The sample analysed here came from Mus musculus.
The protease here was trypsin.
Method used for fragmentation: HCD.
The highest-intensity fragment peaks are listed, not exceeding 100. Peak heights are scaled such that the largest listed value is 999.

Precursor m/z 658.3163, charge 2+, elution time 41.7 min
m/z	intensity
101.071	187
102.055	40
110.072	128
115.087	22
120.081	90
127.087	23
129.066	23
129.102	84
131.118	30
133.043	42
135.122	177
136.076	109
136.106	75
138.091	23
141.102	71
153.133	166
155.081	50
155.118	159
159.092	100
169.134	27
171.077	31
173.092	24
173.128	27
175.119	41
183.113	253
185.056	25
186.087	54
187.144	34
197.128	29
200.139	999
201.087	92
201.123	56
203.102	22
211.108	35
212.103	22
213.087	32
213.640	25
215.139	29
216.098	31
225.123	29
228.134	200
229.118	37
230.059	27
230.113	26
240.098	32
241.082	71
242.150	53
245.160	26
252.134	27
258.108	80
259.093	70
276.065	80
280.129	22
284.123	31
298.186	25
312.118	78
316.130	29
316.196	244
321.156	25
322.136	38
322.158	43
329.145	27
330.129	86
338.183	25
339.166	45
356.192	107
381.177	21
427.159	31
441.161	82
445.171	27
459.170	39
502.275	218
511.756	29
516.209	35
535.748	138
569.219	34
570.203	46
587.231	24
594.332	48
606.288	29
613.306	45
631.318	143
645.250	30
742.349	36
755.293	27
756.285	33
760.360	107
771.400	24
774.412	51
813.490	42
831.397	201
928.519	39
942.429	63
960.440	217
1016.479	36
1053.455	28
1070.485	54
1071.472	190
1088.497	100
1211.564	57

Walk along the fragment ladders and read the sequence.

The precursor ion at m/z 658.3163 carries charge 2+, so its neutral mass is 1314.618 Da.

From the C-terminus, the y series, with water plus one proton (19.018) as its origin:
y1 153.133: +134.115 = K(+6.02)
y2 316.196: +163.063 = Y
y3 502.275: +186.079 = W
y4 631.318: +129.043 = E
y5 760.360: +129.042 = E
y6 831.397: +71.037 = A
y7 960.440: +129.043 = E
y8 1088.497: +128.057 = Q
End of the y ladder to MH+: 227.13 = a mass that would fit A + R, or L/I + N, or Q + V

b series from the N-terminal end, starting value H+ (1.007):
b2 228.134: +227.127 = a mass that would fit A + R, or L/I + N, or Q + V
b3 356.192: +128.058 = Q

That gives {227.127}QEAEEWYK[+6.0201]; these steps do not settle the rest.

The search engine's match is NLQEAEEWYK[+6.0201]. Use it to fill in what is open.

- NL: calculated 227.127, observed 227.127
Calculated mass 1314.619 Da; observed 1314.618 Da.

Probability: 99%
Ion assignments:
mz,ion
200.139,a2
316.196,y2
502.275,y3
960.440,y7
831.397,y6
228.134,b2
1071.472,y8-NH3
101.071,imm(Q)
135.122,y1-H2O
153.133,y1
631.318,y4
535.748,y8-H2O^2
136.076,imm(Y)
356.192,b3
760.360,y5
159.092,imm(W)
1088.497,y8
201.087,internal-EA
330.129,internal-EAE
258.108,internal-QE
312.118,internal-EAE-H2O
136.106,y1-NH3
241.082,internal-EE-H2O
259.093,internal-EE
942.429,y7-H2O
1070.485,y8-H2O
242.150,internal-LQ
339.166,b3-NH3
613.306,y4-H2O
102.055,imm(E)
459.170,internal-EAEE
742.349,y5-H2O
211.108,b2-NH3
516.209,internal-AEEW
240.098,internal-QE-H2O
427.159,internal-EEW-H2O
316.130,internal-EW
445.171,internal-EEW
329.145,internal-QEA
230.113,internal-QE-CO
338.183,b3-H2O
298.186,y2-H2O
173.092,internal-EA-CO